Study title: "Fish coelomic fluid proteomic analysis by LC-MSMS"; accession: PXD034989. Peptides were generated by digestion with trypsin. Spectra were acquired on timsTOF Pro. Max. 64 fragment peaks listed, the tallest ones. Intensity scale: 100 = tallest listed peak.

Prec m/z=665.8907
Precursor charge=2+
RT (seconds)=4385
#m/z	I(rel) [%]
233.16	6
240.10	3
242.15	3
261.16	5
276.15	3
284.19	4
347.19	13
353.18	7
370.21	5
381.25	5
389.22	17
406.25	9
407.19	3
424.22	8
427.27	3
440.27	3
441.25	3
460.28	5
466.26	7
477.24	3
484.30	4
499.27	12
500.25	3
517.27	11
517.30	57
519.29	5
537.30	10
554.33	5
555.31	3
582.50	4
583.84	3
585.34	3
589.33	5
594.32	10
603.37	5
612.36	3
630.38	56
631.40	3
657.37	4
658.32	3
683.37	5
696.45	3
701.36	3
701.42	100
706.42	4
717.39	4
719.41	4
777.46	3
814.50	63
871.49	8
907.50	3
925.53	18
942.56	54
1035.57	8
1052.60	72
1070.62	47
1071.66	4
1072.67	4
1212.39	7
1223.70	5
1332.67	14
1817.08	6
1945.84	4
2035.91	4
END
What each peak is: 276.15 (y2 +EK); 347.19 (y3 +A); 460.28 (y4 +L); 517.30 (y5 +G); 630.38 (y6 +L); 701.42 (y7 +A); 814.50 (y8 +L); 942.56 (y9 +Q); 1070.62 (y10 +Q); 261.16 (b2 +FL); 389.22 (b3 +Q); 517.27 (b4 +Q); 871.49 (b8); 612.36 (y6-H2O); 925.53 (y9-NH3); 1052.60 (y10-H2O); 583.84 (y11-NH3^2); 499.27 (b4-H2O); 500.25 (b4-NH3); 233.16 (a2); 657.37 (precursor-NH3^2); 242.15 (internal-LQ); 284.19 (internal-LGL); 370.21 (internal-LQQ); 441.25 (internal-QQLA)
Leading candidate: FLQQLALGLAEK - 0.99
Mods: none; Theoretical neutral mass: 1329.7656 Da; Error: +0.9 ppm; Share of listed intensity explained: 75%; Bonds covered: 9 of 11; Order taken from the database: F1-L2, E11-K12